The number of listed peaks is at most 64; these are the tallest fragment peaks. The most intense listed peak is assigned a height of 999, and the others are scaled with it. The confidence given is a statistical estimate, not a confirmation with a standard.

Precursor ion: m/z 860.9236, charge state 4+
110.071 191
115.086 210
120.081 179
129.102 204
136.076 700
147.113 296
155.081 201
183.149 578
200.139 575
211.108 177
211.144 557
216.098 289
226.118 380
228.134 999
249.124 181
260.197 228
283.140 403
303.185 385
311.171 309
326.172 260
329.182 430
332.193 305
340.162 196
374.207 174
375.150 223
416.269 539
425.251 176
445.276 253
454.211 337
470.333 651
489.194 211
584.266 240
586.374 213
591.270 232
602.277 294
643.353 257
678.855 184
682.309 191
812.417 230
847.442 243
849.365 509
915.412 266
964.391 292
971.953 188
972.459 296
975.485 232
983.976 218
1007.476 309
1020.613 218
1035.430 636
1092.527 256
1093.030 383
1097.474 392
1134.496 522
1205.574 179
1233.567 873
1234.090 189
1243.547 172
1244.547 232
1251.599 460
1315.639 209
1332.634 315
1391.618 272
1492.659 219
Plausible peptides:
- INTSADPLYGPQGLALTSDGHVVVADSGNHC(cam)FK - 90%
Mods: carbamidomethylation on C31; Monoisotopic mass: 3439.6467 Da; Error: +5.4 ppm; Bond coverage: 18 of 32; From protein: Tripartite motif-containing protein 2 (TRIM2, Q9C040); Position in protein: 706-738; Organism: Homo sapiens; Order not shown by the fragments: I1-N2, S4-D6, P7-L8, G10-Q12, G13-L14, T17-H21, S27-N29, C31-F32
Peak annotations: 110.071 (Imm-H); 120.081 (Imm-F); 129.102 (y(1)-H2O); 136.076 (Imm-Y); 147.113 (y(1)); 155.081 (internal GP); 183.149 (internal PL-CO); 200.139 (a(2)); 211.108 (b(2)-NH3); 211.144 (internal PL); 216.098 (internal NT); 226.118 (internal PQ); 228.134 (b(2)); 283.140 (internal GPQ); 311.171 (b(3)-H2O); 326.172 (internal DPL); 329.182 (b(3)); 340.162 (internal GPQG); 374.207 (internal PLY); 375.150 (internal TSAD); 454.211 (y(3)); 584.266 (b(6)-H2O); 591.270 (y(4)); 602.277 (b(6)); 682.309 (b(7)-NH3); 812.417 (b(8)); 849.365 (y(7)); 915.412 (y(17)^2); 964.391 (y(8)); 971.953 (y(18)^2); 972.459 (y(18)^2 iso1); 975.485 (b(9)); 1007.476 (y(19)^2); 1035.430 (y(9)); 1092.527 (y(21)^2); 1093.030 (y(21)^2 iso1); 1134.496 (y(10)); 1233.567 (y(11)); 1332.634 (y(12))

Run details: Sample: Homo sapiens. Experimental condition: clinical group: histologically normal; time: adult; material: frontal cortex; extract: basic reversed-phase peptide fractionation; method: basic reversed-phase fractionation, LTQ Orbitrap Elite; fraction: 14. Ion dissociation was performed by HCD.